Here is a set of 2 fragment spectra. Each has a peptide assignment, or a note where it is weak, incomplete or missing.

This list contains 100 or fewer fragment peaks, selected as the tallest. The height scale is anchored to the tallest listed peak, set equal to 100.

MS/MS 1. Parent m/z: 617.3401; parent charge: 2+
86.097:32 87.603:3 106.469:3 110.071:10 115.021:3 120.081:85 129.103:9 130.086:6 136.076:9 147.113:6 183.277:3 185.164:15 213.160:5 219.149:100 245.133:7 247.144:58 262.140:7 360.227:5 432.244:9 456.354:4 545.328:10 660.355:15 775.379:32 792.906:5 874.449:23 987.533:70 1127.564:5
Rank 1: unassigned
Precursor neutral mass: 1232.666 Da

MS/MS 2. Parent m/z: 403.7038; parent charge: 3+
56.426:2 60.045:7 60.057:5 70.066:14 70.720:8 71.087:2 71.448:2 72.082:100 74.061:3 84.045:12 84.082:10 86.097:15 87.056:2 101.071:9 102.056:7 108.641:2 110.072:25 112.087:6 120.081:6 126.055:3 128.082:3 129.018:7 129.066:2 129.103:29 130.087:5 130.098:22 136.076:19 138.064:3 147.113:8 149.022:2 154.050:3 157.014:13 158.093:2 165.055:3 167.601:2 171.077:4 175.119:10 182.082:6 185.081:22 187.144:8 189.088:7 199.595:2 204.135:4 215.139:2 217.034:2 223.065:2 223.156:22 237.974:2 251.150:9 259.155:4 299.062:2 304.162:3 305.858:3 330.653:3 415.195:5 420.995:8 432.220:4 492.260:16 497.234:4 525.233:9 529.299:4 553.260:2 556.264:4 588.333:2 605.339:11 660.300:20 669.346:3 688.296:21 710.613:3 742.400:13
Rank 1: no confident match
Precursor neutral mass: 1208.090 Da

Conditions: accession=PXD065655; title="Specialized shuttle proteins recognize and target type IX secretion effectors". Biological source: Flavobacterium johnsoniae. Sample details: strain: CJ1827 (streptomycin-resistant derivative of ATCC 17061); material: cell lysate; medium: Casitone Yeast Extract (CYE); extract: anti-GFP co-immunoprecipitation after DSSO cross-linking. Proteolysis: trypsin. Spectra from Q Exactive Plus. Fragments with a clear isotope pattern were recalculated as singly charged ions.